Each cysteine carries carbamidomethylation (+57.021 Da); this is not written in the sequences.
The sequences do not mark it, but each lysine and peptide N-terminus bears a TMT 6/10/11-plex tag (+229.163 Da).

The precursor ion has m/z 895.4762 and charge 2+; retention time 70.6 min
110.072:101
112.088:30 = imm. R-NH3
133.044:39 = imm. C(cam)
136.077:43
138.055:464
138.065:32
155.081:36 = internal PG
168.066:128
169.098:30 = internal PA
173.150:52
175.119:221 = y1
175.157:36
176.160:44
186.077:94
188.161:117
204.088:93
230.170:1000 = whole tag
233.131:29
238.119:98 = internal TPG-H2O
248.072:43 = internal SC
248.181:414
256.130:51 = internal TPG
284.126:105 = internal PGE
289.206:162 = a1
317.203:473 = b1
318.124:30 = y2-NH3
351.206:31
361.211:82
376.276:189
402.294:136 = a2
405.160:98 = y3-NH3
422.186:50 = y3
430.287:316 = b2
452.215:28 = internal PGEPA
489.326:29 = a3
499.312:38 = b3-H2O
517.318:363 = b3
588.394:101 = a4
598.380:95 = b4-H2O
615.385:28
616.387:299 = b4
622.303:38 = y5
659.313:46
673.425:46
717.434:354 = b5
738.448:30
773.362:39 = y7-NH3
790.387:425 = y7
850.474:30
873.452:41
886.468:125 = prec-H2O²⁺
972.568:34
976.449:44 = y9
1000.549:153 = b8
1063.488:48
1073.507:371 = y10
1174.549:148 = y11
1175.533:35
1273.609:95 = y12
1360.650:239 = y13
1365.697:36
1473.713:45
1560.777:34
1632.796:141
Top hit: SLSVTPGEPASISCR
Reliability: confident
Modifications: only the fixed ones
Formula: C72[13C]4H129N20[15N]O26S
Theoretical neutral mass: 1788.9243 Da
Mass error: +7.6 ppm
Matched intensity: 70%
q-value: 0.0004
Precursor neutral mass: 1788.938 Da
Peptide ends: one end was not made by the enzyme
Order not shown by the fragments: G7-E8, P9-A10, S11-I12, S13-C14

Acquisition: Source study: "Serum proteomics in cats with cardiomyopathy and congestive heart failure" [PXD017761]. Sample organism: Felis catus. Recorded for this sample: material: serum. The digestion used trypsin. Source instrument: Q Exactive.